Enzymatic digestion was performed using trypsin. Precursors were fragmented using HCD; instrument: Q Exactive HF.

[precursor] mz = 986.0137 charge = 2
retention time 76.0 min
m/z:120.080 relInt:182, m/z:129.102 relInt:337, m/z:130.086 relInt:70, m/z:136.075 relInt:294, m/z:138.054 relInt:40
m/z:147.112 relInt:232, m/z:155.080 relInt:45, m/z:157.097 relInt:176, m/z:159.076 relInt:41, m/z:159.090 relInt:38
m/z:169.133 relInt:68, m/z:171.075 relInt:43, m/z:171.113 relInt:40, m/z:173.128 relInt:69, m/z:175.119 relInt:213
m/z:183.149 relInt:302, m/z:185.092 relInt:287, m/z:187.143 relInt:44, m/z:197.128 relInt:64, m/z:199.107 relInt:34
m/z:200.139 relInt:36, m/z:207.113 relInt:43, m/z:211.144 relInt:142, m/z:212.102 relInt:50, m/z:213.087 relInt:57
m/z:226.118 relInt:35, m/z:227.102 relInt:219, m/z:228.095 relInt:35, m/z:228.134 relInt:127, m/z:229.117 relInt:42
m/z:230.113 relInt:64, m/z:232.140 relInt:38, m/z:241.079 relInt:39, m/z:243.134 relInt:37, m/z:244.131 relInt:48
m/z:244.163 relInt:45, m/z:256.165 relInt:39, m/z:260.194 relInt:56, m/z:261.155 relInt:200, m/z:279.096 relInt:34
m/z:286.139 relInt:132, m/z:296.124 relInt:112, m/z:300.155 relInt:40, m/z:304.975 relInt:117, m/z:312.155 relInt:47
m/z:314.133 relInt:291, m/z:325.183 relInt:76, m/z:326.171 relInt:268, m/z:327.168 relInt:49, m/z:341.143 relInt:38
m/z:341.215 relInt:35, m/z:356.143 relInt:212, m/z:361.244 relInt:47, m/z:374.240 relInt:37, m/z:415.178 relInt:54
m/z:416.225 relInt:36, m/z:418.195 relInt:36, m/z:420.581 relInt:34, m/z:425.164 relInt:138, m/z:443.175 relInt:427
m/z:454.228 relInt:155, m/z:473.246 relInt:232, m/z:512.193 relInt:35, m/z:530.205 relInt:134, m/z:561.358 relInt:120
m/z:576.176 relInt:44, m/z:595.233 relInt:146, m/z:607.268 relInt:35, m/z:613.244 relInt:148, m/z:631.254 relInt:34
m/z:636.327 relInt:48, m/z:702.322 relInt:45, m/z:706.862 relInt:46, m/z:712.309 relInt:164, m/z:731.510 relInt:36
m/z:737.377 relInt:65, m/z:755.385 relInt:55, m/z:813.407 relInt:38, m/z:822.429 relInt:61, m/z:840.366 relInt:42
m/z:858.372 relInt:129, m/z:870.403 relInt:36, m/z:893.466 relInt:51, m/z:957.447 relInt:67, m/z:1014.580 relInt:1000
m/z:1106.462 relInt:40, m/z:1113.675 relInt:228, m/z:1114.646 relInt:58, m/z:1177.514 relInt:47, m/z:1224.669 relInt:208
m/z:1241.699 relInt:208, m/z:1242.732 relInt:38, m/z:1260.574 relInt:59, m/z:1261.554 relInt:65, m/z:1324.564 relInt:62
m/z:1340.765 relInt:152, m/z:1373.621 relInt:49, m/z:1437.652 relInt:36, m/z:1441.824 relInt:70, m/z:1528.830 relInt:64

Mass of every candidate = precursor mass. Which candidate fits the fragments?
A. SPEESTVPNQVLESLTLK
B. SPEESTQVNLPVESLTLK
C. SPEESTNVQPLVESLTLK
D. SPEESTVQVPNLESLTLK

D. b and y ions that find a matching peak: 13 for A, 13 for B, 12 for C and 16 for D.

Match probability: 99%
Interpreted peaks:
129.102 → y(1)-H2O
130.086 → y(1)-NH3
147.112 → y(1)
157.097 → a(2)
169.133 → VP-CO internal
185.092 → b(2)
197.128 → VP internal
199.107 → PE-CO internal
200.139 → VQ-CO internal
212.102 → PN internal
227.102 → PE internal
228.134 → VQ internal
243.134 → LE internal
260.194 → y(2)
286.139 → a(3)
296.124 → b(3)-H2O
314.133 → b(3)
325.183 → QVP internal
356.143 → PEE internal
361.244 → y(3)
415.178 → a(4)
425.164 → b(4)-H2O
443.175 → b(4)
454.228 → PNLE internal
512.193 → b(5)-H2O
530.205 → b(5)
561.358 → y(5)
613.244 → b(6)-H2O
631.254 → b(6)
712.309 → b(7)-H2O
840.366 → b(8)-H2O
858.372 → b(8)
957.447 → b(9)
1014.580 → y(9)
1224.669 → y(11)-NH3
1241.699 → y(11)
1340.765 → y(12)
1441.824 → y(13)
1528.830 → y(14)